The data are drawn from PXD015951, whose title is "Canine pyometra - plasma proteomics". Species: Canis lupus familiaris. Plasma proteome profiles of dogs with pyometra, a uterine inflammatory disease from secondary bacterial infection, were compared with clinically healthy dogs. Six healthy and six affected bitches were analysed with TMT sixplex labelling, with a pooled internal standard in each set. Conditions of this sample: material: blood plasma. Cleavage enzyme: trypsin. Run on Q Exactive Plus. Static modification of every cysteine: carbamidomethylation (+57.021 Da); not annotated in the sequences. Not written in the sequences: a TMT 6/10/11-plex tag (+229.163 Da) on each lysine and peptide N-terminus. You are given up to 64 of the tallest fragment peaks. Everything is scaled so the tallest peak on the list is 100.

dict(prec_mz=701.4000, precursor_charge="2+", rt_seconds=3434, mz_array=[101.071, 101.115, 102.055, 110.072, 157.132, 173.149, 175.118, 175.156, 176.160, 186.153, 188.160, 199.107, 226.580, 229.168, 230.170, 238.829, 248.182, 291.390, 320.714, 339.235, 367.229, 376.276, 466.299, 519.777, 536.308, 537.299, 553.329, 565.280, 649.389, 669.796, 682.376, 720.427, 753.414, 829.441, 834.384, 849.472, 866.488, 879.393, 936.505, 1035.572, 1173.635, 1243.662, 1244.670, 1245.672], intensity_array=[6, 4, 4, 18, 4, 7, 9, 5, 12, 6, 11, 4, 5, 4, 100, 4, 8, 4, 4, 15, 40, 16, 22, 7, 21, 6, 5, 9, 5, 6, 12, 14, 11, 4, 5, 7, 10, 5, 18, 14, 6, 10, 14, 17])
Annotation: 376.276 = y1 | 536.308 = y2 | 649.389 = y3 | 720.427 = y4 | 849.472 = y5 | 936.505 = y6 | 1035.572 = y7 | 367.229 = b1 | 466.299 = b2 | 553.329 = b3 | 682.376 = b4 | 753.414 = b5 | 866.488 = b6 | 339.235 = a1 | 102.055 = Imm-E | 110.072 = Imm-H | 230.170 = whole tag
Peptide call: HVSEAICK
How sure: high
Elemental formula: C55[13C]8H106N14[15N]2O17S | Theoretical neutral mass: 1400.7852 Da | Cleavages seen: 7 of 7